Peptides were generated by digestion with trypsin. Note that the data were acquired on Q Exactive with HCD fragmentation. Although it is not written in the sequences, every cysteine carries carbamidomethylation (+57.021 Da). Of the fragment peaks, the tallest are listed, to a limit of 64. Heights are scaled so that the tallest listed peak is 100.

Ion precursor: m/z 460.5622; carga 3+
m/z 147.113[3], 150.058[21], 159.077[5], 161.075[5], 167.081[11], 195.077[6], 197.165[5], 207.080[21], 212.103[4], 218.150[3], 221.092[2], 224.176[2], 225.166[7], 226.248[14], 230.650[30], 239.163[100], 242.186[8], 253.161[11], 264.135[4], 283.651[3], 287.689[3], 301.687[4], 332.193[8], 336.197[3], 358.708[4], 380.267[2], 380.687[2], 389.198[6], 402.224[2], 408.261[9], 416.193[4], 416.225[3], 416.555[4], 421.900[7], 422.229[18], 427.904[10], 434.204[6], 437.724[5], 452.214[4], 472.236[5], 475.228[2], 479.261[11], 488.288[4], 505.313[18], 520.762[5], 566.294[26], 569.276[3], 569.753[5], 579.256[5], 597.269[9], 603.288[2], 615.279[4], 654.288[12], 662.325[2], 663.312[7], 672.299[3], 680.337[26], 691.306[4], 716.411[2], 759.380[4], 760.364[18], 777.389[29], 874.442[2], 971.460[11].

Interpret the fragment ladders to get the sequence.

The precursor at m/z 460.5622 with charge 3+ has a neutral mass of 1378.665 Da.

The y ladder begins at 19.018 (water plus a proton) and is read from the C-terminus:
y1 147.113: +128.095 = K
y2 218.150: +71.037 = A
y3 332.193: +114.043 = N
y4 479.261: +147.068 = F
y5 566.294: +87.033 = S
y6 680.337: +114.043 = N
y7 777.389: +97.052 = P
y8 874.442: +97.053 = P
What remains between the final y ion and the whole peptide (MH+)? 505.23 = an unresolved gap

b ladder, starting at 1.007 for a proton, read from the N-terminus:
b2 242.186: +241.179 = possibly K + L/I (order not shown)
b ion 603.288: +361.102 = an unresolved gap

Given the precursor mass, the b ion at 242.186 and the y ion at 874.442 break bonds that are 264.05 apart: an unresolved gap

That gives {241.179}{264.05}PPNSFNAK; these steps do not settle the rest.

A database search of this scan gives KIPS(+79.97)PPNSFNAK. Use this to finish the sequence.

- KI: calculated 241.179, observed 241.179
- PS(+79.97): calculated 264.051, observed 264.05
The whole peptide comes to 1378.665 Da, against 1378.665 measured.

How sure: high
Peak annotations: y7 777.389; y6 680.337; y5 566.294; y7-17 760.364; b5-98 505.313; b5-98^2 253.161; y4 479.261; precursor-98^3 427.904; b4-98 408.261; b2 242.186; y3 332.193; y6-17 663.312; y7^2 389.198; y9-98^2 472.236; y8^2 437.724; y10-98^2 520.762; y10^2 569.753; b6-98^2 301.687; y7-18 759.380; b7-98^2 358.708; PN internal 212.103; y2 218.150; y1 147.113; y5^2 283.651; y8 874.442; b2-18 224.176; b7-98 716.411; y6-18 662.325; b5 603.288; y7-17^2 380.687; b8-98^2 402.224